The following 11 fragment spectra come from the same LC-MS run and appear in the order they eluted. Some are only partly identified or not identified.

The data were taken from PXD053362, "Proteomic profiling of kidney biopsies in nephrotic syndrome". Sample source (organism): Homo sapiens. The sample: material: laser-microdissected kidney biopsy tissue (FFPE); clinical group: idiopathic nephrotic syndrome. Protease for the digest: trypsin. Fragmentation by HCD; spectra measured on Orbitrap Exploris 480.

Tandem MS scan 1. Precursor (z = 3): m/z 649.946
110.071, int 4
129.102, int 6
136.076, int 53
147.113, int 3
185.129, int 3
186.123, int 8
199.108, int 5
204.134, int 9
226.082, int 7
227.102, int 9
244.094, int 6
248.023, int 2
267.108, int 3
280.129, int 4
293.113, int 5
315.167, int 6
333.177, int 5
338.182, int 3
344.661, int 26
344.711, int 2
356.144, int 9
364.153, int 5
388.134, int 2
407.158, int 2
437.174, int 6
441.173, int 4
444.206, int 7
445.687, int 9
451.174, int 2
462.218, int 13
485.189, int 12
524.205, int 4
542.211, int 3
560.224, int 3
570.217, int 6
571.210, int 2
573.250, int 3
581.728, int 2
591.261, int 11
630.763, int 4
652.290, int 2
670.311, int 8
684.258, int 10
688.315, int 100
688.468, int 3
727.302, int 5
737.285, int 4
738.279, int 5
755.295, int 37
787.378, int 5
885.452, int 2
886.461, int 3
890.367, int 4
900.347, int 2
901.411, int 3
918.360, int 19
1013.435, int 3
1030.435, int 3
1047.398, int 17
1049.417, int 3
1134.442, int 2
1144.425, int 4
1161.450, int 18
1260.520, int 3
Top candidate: SSEHENAYENVPEEEGK
P(correct): 0.99
Competing matches: none
Modifications: none
Backbone bonds with an ion: 13 of 16
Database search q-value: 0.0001
Order not fixed by the main ion series: S1-H4
Peak annotations:
- 688.32: y6+
- 136.08: imm. Y
- 755.30: b7+
- 344.66: y6++
- 918.36: b8+
- 1161.45: b10+
- 1047.40: b9+
- 462.22: y4+
- 485.19: PEEE internal
- 591.26: y5+
- 684.26: b6+
- 227.10: PE internal
- 356.14: PEE internal
- 204.13: y2+
- 186.12: y2-H2O+
- 444.21: y4-H2O+
- 226.08: EN-H2O internal
- 315.17: y3-H2O+
- 129.10: y1-H2O+
- 570.22: b5+
- 244.09: EN internal
- 199.11: PE-CO internal
- 293.11: YE internal
- 727.30: a7+
- 364.15: AYE internal
- 787.38: y7+
- 333.18: y3+
- 890.37: a8+
- 1144.43: b10-NH3+
- 110.07: imm. H
- 737.29: b7-H2O+
- 524.21: b9++
- 630.76: b11++
- 441.17: b4+
- 542.21: PEEEG internal
- 147.11: y1+
- 1013.44: y9-NH3+
- 267.11: EH internal
- 1260.52: b11+
- 573.25: y5-H2O+
- 407.16: YEN internal
- 388.13: EEE internal
- 900.35: b8-H2O+
- 451.17: b8-NH3++

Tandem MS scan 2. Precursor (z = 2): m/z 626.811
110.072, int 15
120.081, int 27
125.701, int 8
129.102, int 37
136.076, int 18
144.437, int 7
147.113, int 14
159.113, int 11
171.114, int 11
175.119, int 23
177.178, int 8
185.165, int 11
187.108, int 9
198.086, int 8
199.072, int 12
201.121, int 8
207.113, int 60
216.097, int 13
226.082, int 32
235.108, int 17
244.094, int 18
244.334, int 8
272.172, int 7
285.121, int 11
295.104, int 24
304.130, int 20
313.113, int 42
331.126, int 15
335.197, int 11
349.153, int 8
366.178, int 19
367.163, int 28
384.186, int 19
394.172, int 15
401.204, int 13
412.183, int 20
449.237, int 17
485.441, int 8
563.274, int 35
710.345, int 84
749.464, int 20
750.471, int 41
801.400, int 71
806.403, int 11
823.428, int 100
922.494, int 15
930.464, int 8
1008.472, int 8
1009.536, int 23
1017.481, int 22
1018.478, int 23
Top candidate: ENSVIFNNTSK
P(correct): 0.99
Competing matches: none
Modifications: none
Backbone bonds with an ion: 8 of 10
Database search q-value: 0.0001
Order not fixed by the main ion series: E1-N2, T9-S10
Peak annotations:
- 823.43: y7+
- 710.35: y6+
- 313.11: b3-H2O+
- 129.10: y1-H2O+
- 563.27: y5+
- 226.08: b2-H2O+
- 120.08: imm. F
- 1009.54: y9+
- 412.18: b4-H2O+
- 244.09: b2+
- 449.24: y4+
- 331.13: b3+
- 922.49: y8+
- 147.11: y1+
- 216.10: a2+
- 806.40: y7-NH3+
- 159.11: SV-CO internal
- 335.20: y3+
- 187.11: SV internal

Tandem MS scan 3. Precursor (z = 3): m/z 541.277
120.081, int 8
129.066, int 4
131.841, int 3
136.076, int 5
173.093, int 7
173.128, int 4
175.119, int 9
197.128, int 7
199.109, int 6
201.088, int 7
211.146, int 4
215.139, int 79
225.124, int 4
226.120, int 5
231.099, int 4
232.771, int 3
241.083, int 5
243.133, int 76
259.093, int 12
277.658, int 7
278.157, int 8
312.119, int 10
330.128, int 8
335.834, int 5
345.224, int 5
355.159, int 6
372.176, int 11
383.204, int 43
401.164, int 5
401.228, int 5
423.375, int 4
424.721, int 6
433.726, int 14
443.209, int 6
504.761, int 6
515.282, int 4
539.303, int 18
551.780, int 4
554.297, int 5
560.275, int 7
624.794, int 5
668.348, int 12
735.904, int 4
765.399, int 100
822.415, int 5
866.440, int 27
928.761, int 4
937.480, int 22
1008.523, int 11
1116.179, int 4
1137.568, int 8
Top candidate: LELEEAATPEGHAVR
P(correct): 0.99
Competing matches: none
Modifications: none
Backbone bonds with an ion: 10 of 14
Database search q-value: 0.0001
Order not fixed by the main ion series: L1-E2, L3-E4, G11-H12, A13-V14
Peak annotations:
- 765.40: y7+
- 215.14: a2+
- 243.13: b2+
- 383.20: y7++
- 866.44: y8+
- 937.48: y9+
- 539.30: y5+
- 433.73: y8++
- 668.35: y6+
- 259.09: EE internal
- 1008.52: y10+
- 372.18: ELE internal
- 312.12: EEA-H2O internal
- 175.12: y1+
- 330.13: EEA internal
- 1137.57: y11+
- 201.09: EA internal
- 173.09: AT internal
- 560.28: y11-H2O++
- 199.11: TP internal
- 424.72: y8-H2O++
- 504.76: y10++
- 401.16: EEAA internal
- 241.08: EE-H2O internal
- 624.79: y12-H2O++
- 345.22: y3+
- 231.10: EE-CO internal
- 225.12: b2-H2O+

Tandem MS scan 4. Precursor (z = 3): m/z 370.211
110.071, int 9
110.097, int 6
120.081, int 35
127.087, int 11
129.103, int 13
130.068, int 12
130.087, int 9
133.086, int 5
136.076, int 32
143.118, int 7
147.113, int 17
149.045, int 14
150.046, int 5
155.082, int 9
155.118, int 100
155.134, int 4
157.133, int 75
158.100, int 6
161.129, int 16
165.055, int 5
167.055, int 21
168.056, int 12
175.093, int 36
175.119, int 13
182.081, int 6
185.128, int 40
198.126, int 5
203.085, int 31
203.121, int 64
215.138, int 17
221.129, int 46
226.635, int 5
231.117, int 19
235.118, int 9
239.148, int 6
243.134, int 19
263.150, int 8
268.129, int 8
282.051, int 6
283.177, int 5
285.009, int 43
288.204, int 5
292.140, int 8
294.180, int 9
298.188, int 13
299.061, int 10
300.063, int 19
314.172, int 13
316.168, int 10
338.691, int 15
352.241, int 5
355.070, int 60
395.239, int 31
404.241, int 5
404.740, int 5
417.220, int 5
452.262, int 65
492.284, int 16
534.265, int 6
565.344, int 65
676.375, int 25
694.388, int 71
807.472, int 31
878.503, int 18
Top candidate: LMGIEVPPPR
P(correct): 0.90
Competing matches: none
Modifications: none
Backbone bonds with an ion: 4 of 9
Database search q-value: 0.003
Order not fixed by the main ion series: L1-G3, V6-P9
Peak annotations:
- 694.39: y6+
- 565.34: y5+
- 807.47: y7+
- 395.24: y7-H2O++
- 676.38: y6-H2O+
- 338.69: y6-H2O++
- 175.12: y1+
- 404.24: y7++
- 283.18: y5++

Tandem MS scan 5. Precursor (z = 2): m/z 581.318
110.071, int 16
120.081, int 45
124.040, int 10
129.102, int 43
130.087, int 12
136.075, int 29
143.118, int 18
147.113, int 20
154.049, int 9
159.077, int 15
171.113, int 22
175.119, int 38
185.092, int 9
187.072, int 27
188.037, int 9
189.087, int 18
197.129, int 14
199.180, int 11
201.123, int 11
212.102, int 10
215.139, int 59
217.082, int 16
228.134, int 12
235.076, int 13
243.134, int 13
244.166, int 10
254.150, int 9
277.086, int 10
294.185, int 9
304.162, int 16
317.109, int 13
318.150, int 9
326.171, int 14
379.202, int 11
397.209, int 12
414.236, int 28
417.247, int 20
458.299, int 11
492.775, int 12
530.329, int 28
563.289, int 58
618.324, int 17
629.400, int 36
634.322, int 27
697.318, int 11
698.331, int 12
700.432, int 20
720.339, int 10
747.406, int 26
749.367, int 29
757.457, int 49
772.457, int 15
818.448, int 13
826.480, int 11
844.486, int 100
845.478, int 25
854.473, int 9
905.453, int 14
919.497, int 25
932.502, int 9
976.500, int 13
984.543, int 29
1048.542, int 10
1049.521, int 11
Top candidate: LGM(+15.99)SGAVLLER
P(correct): 0.99
Competing matches: none
Modifications: oxidation on M3
Backbone bonds with an ion: 10 of 10
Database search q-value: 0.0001
Order not fixed by the main ion series: none
Peak annotations:
- 844.49: y8+
- 757.46: y7+
- 175.12: y1+
- 629.40: y5+
- 984.54: y10-CH4SO+
- 530.33: y4+
- 414.24: y8-NH3++
- 171.11: b2+
- 417.25: y3+
- 700.43: y6+
- 143.12: a2+
- 304.16: y2+
- 228.13: GAV internal
- 826.48: y8-H2O+
- 1048.54: y10+
- 318.15: b3+
- 254.15: b3-CH4SO+
Likely interfering peptide: EITALAPSTMK (2+, m/z 581.31): y1+ 147.11, b2+ 243.13, y3+ 379.20, y5+ 563.29, y6+ 634.32, y7+ 747.41, y8+ 818.45, y9+ 919.50

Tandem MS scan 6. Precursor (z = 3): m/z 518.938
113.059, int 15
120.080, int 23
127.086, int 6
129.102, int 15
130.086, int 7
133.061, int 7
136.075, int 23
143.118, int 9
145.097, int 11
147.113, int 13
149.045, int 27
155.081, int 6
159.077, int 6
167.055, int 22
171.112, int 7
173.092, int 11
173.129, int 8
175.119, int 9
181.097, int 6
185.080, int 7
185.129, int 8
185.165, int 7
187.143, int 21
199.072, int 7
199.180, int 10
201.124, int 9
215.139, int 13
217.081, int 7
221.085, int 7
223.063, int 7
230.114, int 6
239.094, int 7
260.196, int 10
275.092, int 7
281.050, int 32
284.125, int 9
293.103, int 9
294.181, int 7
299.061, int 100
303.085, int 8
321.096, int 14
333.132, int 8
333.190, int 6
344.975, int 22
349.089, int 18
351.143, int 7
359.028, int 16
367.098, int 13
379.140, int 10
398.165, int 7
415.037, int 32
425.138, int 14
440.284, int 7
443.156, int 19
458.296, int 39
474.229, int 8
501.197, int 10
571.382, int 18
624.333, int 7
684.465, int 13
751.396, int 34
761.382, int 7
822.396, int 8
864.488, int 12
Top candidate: QEPGENSEILPTLK
P(correct): 0.90
Competing matches: none
Modifications: none
Backbone bonds with an ion: 5 of 13
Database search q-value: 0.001
Order not fixed by the main ion series: Q1-E8, P11-T12
Peak annotations:
- 458.30: y4+
- 571.38: y5+
- 129.10: y1-H2O+
- 147.11: y1+
- 684.47: y6+
- 260.20: y2+
- 440.28: y4-H2O+
- 130.09: y1-NH3+
- 230.11: a2+

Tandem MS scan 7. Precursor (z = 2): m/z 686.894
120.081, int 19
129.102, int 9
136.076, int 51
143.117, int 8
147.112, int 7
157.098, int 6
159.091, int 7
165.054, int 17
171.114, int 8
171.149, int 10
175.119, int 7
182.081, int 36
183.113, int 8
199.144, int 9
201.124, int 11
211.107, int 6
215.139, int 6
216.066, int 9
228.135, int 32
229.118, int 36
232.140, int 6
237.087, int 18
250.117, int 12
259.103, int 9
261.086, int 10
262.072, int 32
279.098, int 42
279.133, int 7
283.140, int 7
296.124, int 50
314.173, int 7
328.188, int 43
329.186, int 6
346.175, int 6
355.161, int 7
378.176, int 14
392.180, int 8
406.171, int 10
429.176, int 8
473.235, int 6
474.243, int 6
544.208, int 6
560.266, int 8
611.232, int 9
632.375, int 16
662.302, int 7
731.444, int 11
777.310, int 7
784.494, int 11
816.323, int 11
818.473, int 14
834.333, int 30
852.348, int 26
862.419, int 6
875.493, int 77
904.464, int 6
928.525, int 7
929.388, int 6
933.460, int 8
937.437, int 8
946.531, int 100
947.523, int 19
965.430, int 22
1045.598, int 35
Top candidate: LDVVAGSVTVLSGR
P(correct): 0.99
Competing matches: none
Modifications: none
Backbone bonds with an ion: 9 of 13
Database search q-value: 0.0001
Order not fixed by the main ion series: L1-D2, T9-S12
Peak annotations:
- 946.53: y10+
- 875.49: y9+
- 328.19: b3+
- 229.12: b2+
- 1045.60: y11+
- 228.14: VAG internal
- 632.38: y6+
- 818.47: y8+
- 201.12: a2+
- 731.44: y7+
- 314.17: DVV internal
- 928.53: y10-H2O+
- 175.12: y1+
- 232.14: y2+
- 211.11: b2-H2O+

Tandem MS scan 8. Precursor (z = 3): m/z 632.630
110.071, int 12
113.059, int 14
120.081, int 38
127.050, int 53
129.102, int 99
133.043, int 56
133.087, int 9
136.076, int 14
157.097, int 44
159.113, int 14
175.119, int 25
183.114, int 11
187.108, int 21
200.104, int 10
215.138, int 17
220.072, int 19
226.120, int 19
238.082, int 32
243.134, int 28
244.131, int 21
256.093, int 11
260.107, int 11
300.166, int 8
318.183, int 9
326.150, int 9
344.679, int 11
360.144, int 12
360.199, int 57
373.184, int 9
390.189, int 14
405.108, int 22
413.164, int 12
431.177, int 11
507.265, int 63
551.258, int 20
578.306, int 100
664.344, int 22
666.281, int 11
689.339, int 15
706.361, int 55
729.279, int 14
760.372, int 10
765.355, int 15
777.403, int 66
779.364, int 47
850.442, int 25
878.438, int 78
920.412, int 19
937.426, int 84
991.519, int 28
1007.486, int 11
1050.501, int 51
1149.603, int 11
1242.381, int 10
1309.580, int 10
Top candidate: GVSVDEC(+57.02)VLC(+57.02)AQAFGQR
P(correct): 0.99
Competing matches: none
Modifications: carbamidomethylation on C7 and carbamidomethylation on C10
Backbone bonds with an ion: 11 of 16
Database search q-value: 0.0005
Order not fixed by the main ion series: G1-V2, V4-C7, G15-Q16
Peak annotations:
- 578.31: y5+
- 129.10: a2+
- 937.43: y8+
- 777.40: y7+
- 507.27: y4+
- 360.20: y3+
- 133.04: imm. C(cam)
- 706.36: y6+
- 1050.50: y9+
- 157.10: b2+
- 120.08: imm. F
- 175.12: y1+
- 405.11: DEC(+57.02) internal
- 187.11: VS internal
- 244.13: b3+
- 226.12: b3-H2O+
- 920.41: y8-NH3+
- 689.34: y6-NH3+
- 159.11: VS-CO internal
- 729.28: b7-H2O+
- 1149.60: y10+
- 260.11: C(+57.02)V internal
- 431.18: SVDE internal
- 760.37: y7-NH3+
- 200.10: AQ internal

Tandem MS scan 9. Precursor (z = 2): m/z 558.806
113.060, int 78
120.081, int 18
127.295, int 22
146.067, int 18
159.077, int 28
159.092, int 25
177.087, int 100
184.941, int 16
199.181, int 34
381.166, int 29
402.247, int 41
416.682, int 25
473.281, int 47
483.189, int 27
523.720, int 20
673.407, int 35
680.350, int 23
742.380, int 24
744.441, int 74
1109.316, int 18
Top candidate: not identified

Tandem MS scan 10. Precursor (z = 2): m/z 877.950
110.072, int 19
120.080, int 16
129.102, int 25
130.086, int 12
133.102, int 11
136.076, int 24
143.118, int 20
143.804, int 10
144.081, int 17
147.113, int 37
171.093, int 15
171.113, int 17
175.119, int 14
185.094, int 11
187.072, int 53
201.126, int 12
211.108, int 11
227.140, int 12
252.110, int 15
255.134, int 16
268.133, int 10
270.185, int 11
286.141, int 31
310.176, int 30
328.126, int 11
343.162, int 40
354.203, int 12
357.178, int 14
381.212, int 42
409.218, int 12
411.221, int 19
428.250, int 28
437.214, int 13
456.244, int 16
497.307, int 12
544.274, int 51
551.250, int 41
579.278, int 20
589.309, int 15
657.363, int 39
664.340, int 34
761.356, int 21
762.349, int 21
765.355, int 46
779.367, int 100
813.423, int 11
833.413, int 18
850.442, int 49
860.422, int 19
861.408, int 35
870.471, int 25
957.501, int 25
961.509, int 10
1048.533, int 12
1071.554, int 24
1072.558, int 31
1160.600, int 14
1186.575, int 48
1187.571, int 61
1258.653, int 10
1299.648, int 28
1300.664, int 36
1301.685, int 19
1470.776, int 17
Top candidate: GEVGLLDNSGGVIYAYK
P(correct): 0.99
Competing matches: none
Modifications: none
Backbone bonds with an ion: 13 of 16
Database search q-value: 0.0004
Order not fixed by the main ion series: G1-E2, G10-V12
Peak annotations:
- 1187.57: y11+ isotope
- 187.07: b2+
- 544.27: y4+
- 1186.58: y11+
- 381.21: y3+
- 343.16: b4+
- 657.36: y5+
- 147.11: y1+
- 1072.56: y10+ isotope
- 286.14: b3+
- 310.18: y2+
- 428.25: a5+
- 1299.65: y12+
- 870.47: y8+
- 957.50: y9+
- 129.10: y1-H2O+
- 1071.55: y10+
- 136.08: imm. Y
- 456.24: b5+
- 130.09: y1-NH3+
- 268.13: b3-H2O+

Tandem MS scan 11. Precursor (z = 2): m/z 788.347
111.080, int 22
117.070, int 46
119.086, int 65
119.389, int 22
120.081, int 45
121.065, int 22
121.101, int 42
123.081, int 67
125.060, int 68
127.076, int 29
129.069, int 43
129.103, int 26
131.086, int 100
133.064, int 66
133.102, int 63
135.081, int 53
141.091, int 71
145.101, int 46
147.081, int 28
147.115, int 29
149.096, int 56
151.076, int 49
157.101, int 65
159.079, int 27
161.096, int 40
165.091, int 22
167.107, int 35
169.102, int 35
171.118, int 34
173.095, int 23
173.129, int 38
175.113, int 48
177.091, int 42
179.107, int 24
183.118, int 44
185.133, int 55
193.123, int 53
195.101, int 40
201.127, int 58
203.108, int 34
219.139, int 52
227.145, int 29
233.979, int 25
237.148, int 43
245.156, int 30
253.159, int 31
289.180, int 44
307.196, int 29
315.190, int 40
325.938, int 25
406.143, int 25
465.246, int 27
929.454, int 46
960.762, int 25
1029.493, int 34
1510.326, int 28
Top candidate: no reliable match